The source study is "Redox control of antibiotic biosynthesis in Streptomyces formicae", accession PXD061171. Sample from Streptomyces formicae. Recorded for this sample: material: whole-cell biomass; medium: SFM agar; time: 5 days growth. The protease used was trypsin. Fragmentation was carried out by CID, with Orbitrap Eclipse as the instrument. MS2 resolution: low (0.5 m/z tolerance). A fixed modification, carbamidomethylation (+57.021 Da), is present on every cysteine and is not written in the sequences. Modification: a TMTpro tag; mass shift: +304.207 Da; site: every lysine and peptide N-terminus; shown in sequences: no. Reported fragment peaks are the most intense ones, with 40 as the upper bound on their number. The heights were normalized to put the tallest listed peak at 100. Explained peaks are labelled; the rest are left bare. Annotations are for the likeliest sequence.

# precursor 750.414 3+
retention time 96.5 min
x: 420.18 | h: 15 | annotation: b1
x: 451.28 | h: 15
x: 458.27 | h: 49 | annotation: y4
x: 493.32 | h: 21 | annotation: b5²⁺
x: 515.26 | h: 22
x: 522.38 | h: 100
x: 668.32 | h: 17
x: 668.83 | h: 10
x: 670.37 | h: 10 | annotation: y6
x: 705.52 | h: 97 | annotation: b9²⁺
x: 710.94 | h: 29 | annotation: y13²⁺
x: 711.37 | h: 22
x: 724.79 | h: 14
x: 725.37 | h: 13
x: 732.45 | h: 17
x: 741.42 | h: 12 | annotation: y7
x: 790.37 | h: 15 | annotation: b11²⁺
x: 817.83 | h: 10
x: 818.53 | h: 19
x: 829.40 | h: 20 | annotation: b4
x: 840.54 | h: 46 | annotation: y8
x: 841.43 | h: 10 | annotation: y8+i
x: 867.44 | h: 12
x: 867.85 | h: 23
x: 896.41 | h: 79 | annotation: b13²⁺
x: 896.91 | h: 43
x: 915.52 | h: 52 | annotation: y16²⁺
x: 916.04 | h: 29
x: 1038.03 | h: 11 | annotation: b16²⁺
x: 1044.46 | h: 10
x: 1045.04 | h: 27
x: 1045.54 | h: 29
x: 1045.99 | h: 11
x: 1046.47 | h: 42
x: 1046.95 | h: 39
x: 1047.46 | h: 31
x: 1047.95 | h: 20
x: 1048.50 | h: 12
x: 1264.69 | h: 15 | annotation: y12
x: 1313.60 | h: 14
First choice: DFFDRPVLDVAPDLLGR (0.99)
Mods: only the fixed ones
Elemental formula: C97[13C]7H162N24[15N]2O29
Share of listed intensity explained: 45%
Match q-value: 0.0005
Precursor neutral mass: 2248.220 Da
Order not fixed by the main ion series: F2-D4, P6-D9, P12-D13, L14-G16